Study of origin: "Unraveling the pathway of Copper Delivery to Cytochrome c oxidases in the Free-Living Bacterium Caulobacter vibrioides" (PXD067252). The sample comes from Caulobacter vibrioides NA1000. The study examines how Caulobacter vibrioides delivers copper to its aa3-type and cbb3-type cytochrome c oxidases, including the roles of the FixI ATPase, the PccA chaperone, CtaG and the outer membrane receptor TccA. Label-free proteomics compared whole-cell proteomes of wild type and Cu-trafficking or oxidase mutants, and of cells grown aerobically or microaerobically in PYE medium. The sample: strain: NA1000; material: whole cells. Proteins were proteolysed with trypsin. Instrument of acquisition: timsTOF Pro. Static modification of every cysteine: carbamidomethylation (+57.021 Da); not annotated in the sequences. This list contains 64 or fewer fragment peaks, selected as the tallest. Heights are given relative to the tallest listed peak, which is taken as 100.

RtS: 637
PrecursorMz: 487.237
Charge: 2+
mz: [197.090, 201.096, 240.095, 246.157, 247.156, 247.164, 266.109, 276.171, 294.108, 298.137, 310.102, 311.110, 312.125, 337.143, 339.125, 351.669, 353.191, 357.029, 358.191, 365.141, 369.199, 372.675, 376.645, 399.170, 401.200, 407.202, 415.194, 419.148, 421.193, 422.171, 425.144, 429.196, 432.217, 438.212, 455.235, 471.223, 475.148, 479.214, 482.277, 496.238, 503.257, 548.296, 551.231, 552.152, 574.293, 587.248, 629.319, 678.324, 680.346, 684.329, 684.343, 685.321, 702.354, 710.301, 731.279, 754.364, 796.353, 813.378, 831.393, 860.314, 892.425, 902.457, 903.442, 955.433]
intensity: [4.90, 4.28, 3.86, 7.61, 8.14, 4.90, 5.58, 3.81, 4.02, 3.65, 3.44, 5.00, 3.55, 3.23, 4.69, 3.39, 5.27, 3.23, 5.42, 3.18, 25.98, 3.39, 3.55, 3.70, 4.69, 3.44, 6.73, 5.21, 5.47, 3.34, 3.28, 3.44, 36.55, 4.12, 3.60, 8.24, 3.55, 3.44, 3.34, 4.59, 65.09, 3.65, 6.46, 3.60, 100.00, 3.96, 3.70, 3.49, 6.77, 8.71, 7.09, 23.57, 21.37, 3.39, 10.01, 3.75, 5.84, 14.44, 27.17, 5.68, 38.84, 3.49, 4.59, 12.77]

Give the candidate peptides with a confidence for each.
AAEQAAGEAR, 0.99

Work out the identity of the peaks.
246.157	y(2)
432.217	y(4)
503.257	y(5)
574.293	y(6)
702.354	y(7)
831.393	y(8)
471.223	b(5)
415.194	y(4)-NH3
684.343	y(7)-H2O
685.321	y(7)-NH3
813.378	y(8)-H2O
407.202	y(8)-H2O(2+)
710.301	b(8)-H2O

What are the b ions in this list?
b5.

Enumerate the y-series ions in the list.
y2, y4, y5, y6, y7 and y8.

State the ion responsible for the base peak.
The annotation at m/z 574.293 is y(6), which stands for the last 6 residues (AAGEAR), charge 1+.